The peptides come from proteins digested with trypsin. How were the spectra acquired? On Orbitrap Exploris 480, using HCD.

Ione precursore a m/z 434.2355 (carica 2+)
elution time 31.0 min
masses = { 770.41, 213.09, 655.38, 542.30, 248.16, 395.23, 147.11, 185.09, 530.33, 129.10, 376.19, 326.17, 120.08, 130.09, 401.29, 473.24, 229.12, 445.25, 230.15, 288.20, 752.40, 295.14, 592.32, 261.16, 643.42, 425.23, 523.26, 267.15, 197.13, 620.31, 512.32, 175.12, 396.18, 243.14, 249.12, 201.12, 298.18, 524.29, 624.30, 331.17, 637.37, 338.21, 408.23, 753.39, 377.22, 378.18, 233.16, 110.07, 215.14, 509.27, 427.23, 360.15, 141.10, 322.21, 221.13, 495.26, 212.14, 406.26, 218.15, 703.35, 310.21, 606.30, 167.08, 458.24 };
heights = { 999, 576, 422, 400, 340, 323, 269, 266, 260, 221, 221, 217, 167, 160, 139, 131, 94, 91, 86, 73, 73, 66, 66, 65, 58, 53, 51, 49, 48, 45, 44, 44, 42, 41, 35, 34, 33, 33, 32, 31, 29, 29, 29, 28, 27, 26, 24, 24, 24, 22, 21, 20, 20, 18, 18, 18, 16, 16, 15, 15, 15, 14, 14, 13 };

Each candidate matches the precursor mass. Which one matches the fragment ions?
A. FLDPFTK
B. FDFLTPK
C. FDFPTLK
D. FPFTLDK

Answer: A
Matched b and y ions per candidate: 7 for A, 3 for B, 1 for C and 1 for D.

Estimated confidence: 98%
Identified fragments:
- 120.08: imm(F)
- 129.10: y1-H2O
- 130.09: y1-NH3
- 147.11: y1
- 230.15: y2-H2O
- 233.16: a2
- 248.16: y2
- 261.16: b2
- 326.17: int(LDP)
- 360.15: int(DPF)
- 376.19: b3
- 395.23: y3
- 425.23: p-H2O++
- 445.25: a4
- 473.24: b4
- 592.32: a5
- 620.31: b5
- 703.35: b6-H2O